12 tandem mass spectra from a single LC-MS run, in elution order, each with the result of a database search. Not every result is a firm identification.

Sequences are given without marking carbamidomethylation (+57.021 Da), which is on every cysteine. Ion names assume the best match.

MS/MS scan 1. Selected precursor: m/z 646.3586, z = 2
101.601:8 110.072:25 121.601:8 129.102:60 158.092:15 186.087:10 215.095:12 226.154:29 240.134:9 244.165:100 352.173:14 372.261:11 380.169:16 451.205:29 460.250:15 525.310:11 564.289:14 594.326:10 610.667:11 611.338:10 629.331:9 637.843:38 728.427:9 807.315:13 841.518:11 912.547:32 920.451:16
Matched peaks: none made
Putative peptide: none found

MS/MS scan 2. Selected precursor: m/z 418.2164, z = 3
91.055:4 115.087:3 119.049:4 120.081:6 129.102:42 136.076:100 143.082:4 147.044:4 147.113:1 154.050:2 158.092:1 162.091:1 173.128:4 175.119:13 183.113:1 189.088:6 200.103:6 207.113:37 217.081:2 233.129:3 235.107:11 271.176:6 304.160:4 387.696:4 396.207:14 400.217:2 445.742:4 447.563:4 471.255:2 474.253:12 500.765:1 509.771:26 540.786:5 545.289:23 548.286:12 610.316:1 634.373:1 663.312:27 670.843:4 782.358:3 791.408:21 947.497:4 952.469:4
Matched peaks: none made
Putative peptide: unknown

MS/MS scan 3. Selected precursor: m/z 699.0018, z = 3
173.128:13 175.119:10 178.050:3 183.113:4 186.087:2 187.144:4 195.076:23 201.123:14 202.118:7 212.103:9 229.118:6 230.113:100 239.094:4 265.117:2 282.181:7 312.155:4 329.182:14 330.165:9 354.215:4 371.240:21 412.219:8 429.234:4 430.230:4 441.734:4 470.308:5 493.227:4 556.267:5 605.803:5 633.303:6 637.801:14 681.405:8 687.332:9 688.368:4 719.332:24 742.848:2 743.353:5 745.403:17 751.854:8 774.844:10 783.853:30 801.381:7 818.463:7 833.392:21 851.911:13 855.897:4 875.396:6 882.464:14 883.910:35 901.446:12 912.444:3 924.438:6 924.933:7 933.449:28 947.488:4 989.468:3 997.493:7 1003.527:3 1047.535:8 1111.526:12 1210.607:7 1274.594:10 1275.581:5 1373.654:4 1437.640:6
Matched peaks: {"int(VT-CO)": 173.128, "y1": 175.119, "int(VT-H2O)": 183.113, "int(VT)": 201.123, "a2": 202.118, "b2-H2O": 212.103, "int(VE)": 229.118, "b2": 230.113, "b3-NH3": 312.155, "b3": 329.182, "int(TVE)": 330.165, "y3-NH3": 354.215, "y3": 371.240, "b4-H2O": 412.219, "int(VTVE)": 429.234, "b4": 430.230, "y8(2+)": 441.734, "y4": 470.308, "int(TVEY)": 493.227, "y10(2+)": 556.267, "y11-CH4SO(2+)": 605.803, "y11(2+)": 637.801, "y7-CH4SO": 681.405, "y12-CH4SO(2+)": 687.332, "y12(2+)": 719.332, "y7": 745.403, "y13-CH4SO(2+)": 751.854, "y13-H2O(2+)": 774.844, "y13(2+)": 783.853, "y8-CH4SO": 818.463, "y14(2+)": 833.392, "y15-CH4SO(2+)": 851.911, "y15-NH3(2+)": 875.396, "y8": 882.464, "y15(2+)": 883.910, "y16-CH4SO(2+)": 901.446, "y16-H2O(2+)": 924.438, "y16-NH3(2+)": 924.933, "y16(2+)": 933.449, "y9": 997.493, "y10-CH4SO": 1047.535, "y10": 1111.526, "y11": 1274.594, "y12-CH4SO": 1373.654}
Putative peptide: TQVTVEYYNDHGAM(ox)VPVR, likely

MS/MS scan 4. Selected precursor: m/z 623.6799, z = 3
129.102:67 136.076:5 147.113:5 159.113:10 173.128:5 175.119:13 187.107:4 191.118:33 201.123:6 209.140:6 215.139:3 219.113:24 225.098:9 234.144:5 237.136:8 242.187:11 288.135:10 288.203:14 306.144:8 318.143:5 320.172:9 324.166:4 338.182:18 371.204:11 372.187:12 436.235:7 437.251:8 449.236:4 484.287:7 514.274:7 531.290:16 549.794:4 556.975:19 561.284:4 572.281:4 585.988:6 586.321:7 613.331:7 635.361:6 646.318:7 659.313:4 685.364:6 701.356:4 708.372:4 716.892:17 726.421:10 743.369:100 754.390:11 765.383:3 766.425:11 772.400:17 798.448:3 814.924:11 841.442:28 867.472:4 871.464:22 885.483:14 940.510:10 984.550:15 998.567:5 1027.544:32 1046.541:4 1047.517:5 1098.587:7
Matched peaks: {"imm(Y)": 136.076, "a2": 173.128, "y1": 175.119, "b2": 201.123, "int(HV-CO)": 209.140, "int(SH)": 225.098, "int(HV)": 237.136, "int(LK)": 242.187, "b3-H2O": 320.172, "int(SHV)": 324.166, "b3": 338.182, "y6(2+)": 372.187, "y7(2+)": 436.235, "b4": 437.251, "int(YTAI)": 449.236, "y4": 531.290, "y14(3+)": 556.975, "y15(3+)": 585.988, "y15(3+) iso1": 586.321, "y11(2+)": 635.361, "y5": 646.318, "b6": 701.356, "y12(2+)": 716.892, "y6": 743.369, "b7-H2O": 754.390, "y13(2+)": 766.425, "b7": 772.400, "b8-H2O": 867.472, "y7": 871.464, "b8": 885.483, "y8": 984.550, "b9": 998.567}
Putative peptide: LSHVYTAILKPDNE(me)VR, very likely

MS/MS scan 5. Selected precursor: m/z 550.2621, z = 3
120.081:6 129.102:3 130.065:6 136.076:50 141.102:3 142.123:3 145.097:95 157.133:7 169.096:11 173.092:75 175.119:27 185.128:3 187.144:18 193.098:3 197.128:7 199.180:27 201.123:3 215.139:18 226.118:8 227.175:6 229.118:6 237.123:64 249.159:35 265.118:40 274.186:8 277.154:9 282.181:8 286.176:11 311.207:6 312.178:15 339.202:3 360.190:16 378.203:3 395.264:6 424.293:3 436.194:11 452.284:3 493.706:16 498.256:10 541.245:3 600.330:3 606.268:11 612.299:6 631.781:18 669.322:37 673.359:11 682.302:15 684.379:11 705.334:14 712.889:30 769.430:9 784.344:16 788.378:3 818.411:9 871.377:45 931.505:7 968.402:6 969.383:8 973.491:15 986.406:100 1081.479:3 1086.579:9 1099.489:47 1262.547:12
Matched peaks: none made
Putative peptide: none found

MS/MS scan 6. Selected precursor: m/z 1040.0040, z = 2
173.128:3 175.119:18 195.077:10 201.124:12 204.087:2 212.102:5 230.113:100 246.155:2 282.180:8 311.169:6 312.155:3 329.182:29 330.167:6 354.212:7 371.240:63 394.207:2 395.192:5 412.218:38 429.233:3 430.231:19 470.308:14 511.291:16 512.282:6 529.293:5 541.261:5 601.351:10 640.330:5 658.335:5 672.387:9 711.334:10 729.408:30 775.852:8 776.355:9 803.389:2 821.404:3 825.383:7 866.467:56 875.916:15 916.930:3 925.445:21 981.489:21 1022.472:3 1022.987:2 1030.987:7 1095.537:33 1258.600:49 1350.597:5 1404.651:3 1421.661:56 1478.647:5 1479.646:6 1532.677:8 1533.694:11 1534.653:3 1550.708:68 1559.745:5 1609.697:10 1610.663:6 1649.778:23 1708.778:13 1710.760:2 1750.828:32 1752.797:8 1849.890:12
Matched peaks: {"int(VT-CO)": 173.128, "y1": 175.119, "int(VT)": 201.124, "b2-H2O": 212.102, "b2": 230.113, "b3-H2O": 311.169, "b3-NH3": 312.155, "b3": 329.182, "int(TVE)": 330.167, "y3-NH3": 354.212, "y3": 371.240, "b4-H2O": 412.218, "int(VTVE)": 429.233, "b4": 430.231, "y4": 470.308, "b5-H2O": 511.291, "b5": 529.293, "y5": 601.351, "b6-H2O": 640.330, "b6": 658.335, "y6": 672.387, "y12(2+)": 711.334, "y7": 729.408, "y13(2+)": 775.852, "y13(2+) iso1": 776.355, "b7-H2O": 803.389, "b7": 821.404, "y14(2+)": 825.383, "y8": 866.467, "y15(2+)": 875.916, "y16-NH3(2+)": 916.930, "y16(2+)": 925.445, "y9": 981.489, "precursor-H2O(2+)": 1030.987, "y10": 1095.537, "y11": 1258.600, "b11": 1350.597, "y12-NH3": 1404.651, "y12": 1421.661, "b13": 1478.647, "b13 iso1": 1479.646, "y13-NH3": 1533.694, "y13": 1550.708, "b14": 1609.697, "y14": 1649.778, "b15": 1708.778, "y15": 1750.828, "y16": 1849.890}
Putative peptide: TQVTVEYYNDHGAMVPVR, likely

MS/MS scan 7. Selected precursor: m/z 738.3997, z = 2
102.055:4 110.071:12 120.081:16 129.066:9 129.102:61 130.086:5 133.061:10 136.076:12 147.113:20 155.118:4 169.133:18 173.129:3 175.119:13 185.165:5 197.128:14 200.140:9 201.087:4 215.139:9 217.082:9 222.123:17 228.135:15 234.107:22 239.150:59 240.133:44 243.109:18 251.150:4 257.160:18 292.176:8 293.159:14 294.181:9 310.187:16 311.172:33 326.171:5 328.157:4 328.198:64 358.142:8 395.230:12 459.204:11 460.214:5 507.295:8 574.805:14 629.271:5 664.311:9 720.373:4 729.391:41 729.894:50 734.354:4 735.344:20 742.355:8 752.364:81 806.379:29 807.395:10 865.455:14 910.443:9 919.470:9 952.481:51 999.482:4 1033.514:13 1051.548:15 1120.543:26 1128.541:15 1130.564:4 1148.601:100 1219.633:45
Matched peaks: {"imm(F)": 120.081, "y1-H2O": 129.102, "y1-NH3": 130.086, "y1": 147.113, "int(PV-CO)": 169.133, "int(PV)": 197.128, "int(KA)": 200.140, "b2-H2O": 239.150, "b2-NH3": 240.133, "b2": 257.160, "y2": 294.181, "b3-H2O": 310.187, "b3-NH3": 311.172, "b3": 328.198, "b5-NH3": 507.295, "y10(2+)": 574.805, "precursor-H2O(2+)": 729.391, "precursor-NH3(2+)": 729.894, "y6-H2O": 734.354, "y6-NH3": 735.344, "y6": 752.364, "y7": 865.455, "y8": 952.481, "y9": 1051.548, "y10": 1148.601, "y11": 1219.633}
Putative peptide: QKAPVSLPME(me)SFK, toss-up

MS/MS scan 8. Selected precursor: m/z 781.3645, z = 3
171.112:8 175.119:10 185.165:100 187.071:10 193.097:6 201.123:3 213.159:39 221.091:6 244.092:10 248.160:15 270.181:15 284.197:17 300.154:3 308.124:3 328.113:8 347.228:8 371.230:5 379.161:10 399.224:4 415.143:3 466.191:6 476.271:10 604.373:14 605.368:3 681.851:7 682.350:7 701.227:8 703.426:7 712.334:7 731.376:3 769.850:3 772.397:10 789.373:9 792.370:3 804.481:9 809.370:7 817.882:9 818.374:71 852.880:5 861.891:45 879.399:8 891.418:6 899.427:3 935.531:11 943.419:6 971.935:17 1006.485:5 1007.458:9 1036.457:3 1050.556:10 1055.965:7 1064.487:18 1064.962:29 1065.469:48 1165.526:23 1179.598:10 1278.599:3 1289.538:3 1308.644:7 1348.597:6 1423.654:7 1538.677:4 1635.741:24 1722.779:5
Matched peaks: {"int(LG)": 171.112, "a2": 185.165, "int(GE)": 187.071, "int(GY-CO)": 193.097, "int(TV)": 201.123, "b2": 213.159, "int(GY)": 221.091, "int(GEG)": 244.092, "y2": 248.160, "b3": 270.181, "int(LGE)": 300.154, "int(GYS)": 308.124, "int(PDD)": 328.113, "y3": 347.228, "a4": 371.230, "b4": 399.224, "int(SPDD)": 415.143, "y4": 476.271, "y5": 604.373, "int(PDDEED)": 701.227, "y6": 703.426, "y12(2+)": 712.334, "y13(2+)": 769.850, "y7": 804.481, "y14-H2O(2+)": 809.370, "y14(2+)": 818.374, "y15-H2O(2+)": 852.880, "y15(2+)": 861.891, "y8": 935.531, "y16(2+)": 943.419, "y17(2+)": 971.935, "y18(2+)": 1036.457, "y9": 1050.556, "y19-H2O(2+)": 1055.965, "y19(2+)": 1064.962, "y19(2+) iso1": 1065.469, "y10": 1179.598, "y11": 1308.644, "y12": 1423.654, "y13": 1538.677, "y14": 1635.741, "y15": 1722.779}
Putative peptide: VLGEGYSPDDEEDMTVKEVTK with an M+1 precursor, near certain
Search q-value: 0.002

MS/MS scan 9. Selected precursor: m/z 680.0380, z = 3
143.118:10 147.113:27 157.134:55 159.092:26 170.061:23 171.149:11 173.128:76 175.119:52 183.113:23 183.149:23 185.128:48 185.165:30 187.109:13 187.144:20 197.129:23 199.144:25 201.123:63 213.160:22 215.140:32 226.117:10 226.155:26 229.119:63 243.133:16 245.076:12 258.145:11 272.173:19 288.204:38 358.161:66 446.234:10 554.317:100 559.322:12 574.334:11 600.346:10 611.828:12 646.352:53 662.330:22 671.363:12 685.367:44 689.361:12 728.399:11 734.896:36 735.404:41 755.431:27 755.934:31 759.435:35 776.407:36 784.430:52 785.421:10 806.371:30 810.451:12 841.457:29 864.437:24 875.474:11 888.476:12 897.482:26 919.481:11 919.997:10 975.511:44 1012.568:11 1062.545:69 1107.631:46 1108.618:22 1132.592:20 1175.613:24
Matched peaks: none made
Putative peptide: none found

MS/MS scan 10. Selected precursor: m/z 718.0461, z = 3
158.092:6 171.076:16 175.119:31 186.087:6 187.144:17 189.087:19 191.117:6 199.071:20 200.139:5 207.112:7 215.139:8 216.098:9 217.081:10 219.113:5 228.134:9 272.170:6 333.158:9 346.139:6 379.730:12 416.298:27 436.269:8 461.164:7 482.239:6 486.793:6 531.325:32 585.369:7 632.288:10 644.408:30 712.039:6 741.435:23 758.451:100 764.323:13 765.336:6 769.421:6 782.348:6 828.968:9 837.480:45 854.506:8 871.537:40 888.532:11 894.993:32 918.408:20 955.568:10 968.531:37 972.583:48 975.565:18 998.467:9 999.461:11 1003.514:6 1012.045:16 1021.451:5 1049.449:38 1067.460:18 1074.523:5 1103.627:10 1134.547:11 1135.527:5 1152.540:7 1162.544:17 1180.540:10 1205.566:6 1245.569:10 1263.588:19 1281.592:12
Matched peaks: none made
Putative peptide: unidentified

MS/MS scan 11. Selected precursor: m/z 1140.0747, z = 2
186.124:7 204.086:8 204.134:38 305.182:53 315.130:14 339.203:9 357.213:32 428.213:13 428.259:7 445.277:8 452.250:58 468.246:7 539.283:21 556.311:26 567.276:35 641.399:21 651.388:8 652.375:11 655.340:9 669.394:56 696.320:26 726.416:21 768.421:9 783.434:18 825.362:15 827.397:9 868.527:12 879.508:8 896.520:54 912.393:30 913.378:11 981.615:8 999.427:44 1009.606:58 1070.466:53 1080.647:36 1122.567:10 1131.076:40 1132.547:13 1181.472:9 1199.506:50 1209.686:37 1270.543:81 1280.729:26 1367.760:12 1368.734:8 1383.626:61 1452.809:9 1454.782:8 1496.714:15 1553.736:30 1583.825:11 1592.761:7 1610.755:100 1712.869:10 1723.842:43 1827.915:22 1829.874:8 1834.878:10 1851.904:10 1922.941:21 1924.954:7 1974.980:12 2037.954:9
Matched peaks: none made
Putative peptide: no confident match

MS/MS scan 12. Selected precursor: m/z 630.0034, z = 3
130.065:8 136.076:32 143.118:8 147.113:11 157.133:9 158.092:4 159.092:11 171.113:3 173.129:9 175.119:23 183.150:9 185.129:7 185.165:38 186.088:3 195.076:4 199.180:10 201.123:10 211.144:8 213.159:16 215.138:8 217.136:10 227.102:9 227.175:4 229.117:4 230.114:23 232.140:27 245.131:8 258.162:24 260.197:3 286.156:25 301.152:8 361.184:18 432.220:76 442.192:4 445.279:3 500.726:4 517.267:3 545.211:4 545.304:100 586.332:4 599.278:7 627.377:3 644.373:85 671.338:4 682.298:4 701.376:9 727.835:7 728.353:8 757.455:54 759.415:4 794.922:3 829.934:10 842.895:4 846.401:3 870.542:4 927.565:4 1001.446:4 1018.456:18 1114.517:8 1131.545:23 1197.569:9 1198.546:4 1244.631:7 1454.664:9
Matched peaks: none made
Putative peptide: no confident match

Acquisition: Pellets lysed in LDS buffer with bead-beating, short SDS-PAGE, single-band in-gel reduction, iodoacetamide alkylation and trypsin digestion. NanoLC C18 60 min gradient on a Q Exactive HF, Top20 data-dependent acquisition, spectral counting. Conditions of this sample: organism: Frankia alni; strain: ACN14a. The protease here was trypsin. Mass spectrometer: Q Exactive HF.